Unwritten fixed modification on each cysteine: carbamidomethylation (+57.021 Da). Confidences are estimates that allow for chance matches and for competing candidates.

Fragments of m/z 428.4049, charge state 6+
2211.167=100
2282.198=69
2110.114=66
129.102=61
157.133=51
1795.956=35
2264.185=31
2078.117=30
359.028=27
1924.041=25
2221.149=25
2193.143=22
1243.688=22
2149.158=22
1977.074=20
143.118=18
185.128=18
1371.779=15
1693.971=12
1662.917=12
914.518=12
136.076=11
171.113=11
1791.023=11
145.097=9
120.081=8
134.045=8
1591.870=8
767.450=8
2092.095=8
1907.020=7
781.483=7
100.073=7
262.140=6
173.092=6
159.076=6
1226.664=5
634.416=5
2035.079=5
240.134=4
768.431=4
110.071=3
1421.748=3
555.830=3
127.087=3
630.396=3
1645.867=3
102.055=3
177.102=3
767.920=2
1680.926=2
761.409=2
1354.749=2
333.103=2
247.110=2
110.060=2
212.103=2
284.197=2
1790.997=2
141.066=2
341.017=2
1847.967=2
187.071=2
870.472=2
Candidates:
1. VALATGEKGFGYKNSKFHRVIKD (0.99)
PTMs: none
Precursor mass error: -0.2 ppm
Matched intensity: 69%
Cleavages seen: 16 of 22
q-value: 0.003
Organism: Mus musculus
Residues the ladder does not order: V1-A2, G6-E7, G9-F10, N14-K16, V20-I21
Assignments:
- 134.045: y1
- 262.140: y2
- 630.396: y5
- 767.450: y6
- 914.518: y7
- 1243.688: y10
- 1371.779: y11
- 767.920: y12^2
- 1591.870: y13
- 1795.956: y15
- 1924.041: y16
- 2110.114: y18
- 2211.167: y19
- 2282.198: y20
- 761.409: y20^3
- 171.113: b2
- 284.197: b3
- 2092.095: b19
- 1226.664: y10-17
- 1354.749: y11-17
- 1907.020: y16-17
- 2035.079: y17-18
- 2193.143: y19-18
- 2264.185: y20-18
- 143.118: a2
- 141.066: internal TG-18
- 145.097: internal AT-28
- 157.133: internal AL-28
- 159.076: internal TG
- 173.092: internal AT
- 185.128: internal AL
- 187.071: internal GE
- 102.055: imm. E
- 110.071: imm. H
- 120.081: imm. F
- 136.076: imm. Y

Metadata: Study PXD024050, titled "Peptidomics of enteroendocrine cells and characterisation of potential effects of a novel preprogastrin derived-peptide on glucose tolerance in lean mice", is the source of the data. Source species: Mus musculus. There was no protease digestion in this experiment. The instrument in this experiment was Q Exactive.